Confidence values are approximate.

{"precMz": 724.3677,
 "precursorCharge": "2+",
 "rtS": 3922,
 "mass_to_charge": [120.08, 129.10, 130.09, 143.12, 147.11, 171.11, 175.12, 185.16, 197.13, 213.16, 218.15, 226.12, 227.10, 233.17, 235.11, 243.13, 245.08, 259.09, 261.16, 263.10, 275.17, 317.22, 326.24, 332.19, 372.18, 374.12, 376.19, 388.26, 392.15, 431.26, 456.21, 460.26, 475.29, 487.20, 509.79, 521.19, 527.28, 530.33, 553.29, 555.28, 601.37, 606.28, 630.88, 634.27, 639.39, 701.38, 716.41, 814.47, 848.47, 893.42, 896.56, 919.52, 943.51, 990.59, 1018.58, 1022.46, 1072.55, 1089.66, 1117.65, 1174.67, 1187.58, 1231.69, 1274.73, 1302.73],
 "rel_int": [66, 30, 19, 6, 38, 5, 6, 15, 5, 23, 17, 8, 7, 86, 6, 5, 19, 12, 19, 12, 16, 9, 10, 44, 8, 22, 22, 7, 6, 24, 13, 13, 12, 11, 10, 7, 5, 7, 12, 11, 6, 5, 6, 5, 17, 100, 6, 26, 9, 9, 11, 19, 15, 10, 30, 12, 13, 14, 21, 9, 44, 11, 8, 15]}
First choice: LFDEELPESAAVK
Reliability: confident, 99%
Mods: none; Elemental formula: C65H102N14O23; Calculated monoisotopic mass: 1446.7242 Da; Precursor error: -2.3 ppm; Bonds covered: 9 of 12; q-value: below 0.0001; Neutral mass: 1446.721 Da; Stretches of unproven order: L1-F2, P7-E8, A11-V12
Ions assigned: {"y1+": 147.11, "y3+": 317.22, "y4+": 388.26, "y5+": 475.29, "y7+": 701.38, "y8+": 814.47, "y9+": 943.51, "y10+": 1072.55, "y11+": 1187.58, "b2+": 261.16, "b3+": 376.19, "b5+": 634.27, "y1-H2O+": 129.10, "y1-NH3+": 130.09, "a2+": 233.17, "a5+": 606.28, "internal AV-CO": 143.12, "internal AV": 171.11, "internal PE": 227.10, "internal FD-CO": 235.11, "internal EL": 243.13, "internal DE": 245.08, "internal EE": 259.09, "internal FD": 263.10, "internal EEL": 372.18, "internal DEE": 374.12, "internal FDE": 392.15, "internal PESAA": 456.21, "internal DEEL": 487.20, "internal FDEE": 521.19, "internal PESAAV": 555.28, "imm(F)": 120.08}

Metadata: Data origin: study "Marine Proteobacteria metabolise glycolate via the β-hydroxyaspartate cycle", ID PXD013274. Organism(s): Paracoccus denitrificans PD1222. Sample conditions: strain: PD1222; material: cells; time: mid-exponential phase; extract: SDS lysate, tryptic peptides (SP3). For digestion, trypsin was used. The instrument was Q Exactive.